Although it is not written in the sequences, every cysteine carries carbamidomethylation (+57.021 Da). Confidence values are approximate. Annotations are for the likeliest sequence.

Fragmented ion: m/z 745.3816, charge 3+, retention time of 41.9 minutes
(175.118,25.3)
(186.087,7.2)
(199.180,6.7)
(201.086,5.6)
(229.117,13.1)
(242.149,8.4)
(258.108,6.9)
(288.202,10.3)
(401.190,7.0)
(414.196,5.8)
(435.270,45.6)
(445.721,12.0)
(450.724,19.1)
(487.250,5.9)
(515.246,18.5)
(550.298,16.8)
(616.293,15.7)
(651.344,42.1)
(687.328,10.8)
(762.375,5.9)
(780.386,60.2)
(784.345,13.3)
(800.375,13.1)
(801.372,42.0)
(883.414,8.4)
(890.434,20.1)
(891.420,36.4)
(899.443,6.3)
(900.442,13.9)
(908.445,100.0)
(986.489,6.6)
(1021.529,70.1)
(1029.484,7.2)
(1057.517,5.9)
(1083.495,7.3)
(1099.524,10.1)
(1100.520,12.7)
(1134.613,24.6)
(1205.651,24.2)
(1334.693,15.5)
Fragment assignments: [(908.445, "y7"), (1021.529, "y8"), (780.386, "y6"), (435.270, "y3"), (651.344, "y5"), (801.372, "b7"), (891.420, "y7-NH3"), (175.118, "y1"), (1134.613, "y9"), (1205.651, "y10"), (890.434, "y7-H2O"), (450.724, "b8(2+)"), (515.246, "b9(2+)"), (550.298, "y4"), (616.293, "b5"), (1334.693, "y11"), (900.442, "b8"), (784.345, "b7-NH3"), (229.117, "internal DL"), (1100.520, "b10"), (445.721, "y7-H2O(2+)"), (687.328, "b6"), (288.202, "y2"), (242.149, "internal IQ"), (883.414, "b8-NH3"), (1083.495, "b10-NH3"), (1029.484, "b9"), (186.087, "internal AN"), (401.190, "b7(2+)"), (258.108, "internal QE"), (487.250, "b4"), (762.375, "y6-H2O"), (414.196, "internal EANV"), (201.086, "internal EA")]
Best hit: [Carbamyl]-KSDLEANVEALIQETDFLR [probable]
Intensity explained: 94%
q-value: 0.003
Precursor neutral mass: 2233.123 Da

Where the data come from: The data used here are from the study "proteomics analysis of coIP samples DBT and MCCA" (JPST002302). The sample was taken from Mus musculus. The sample: genotype: wild type; treatment: anti-MCCA antibody pull-down. Protease: trypsin. Spectra were acquired by HCD fragmentation; the instrument was Q Exactive.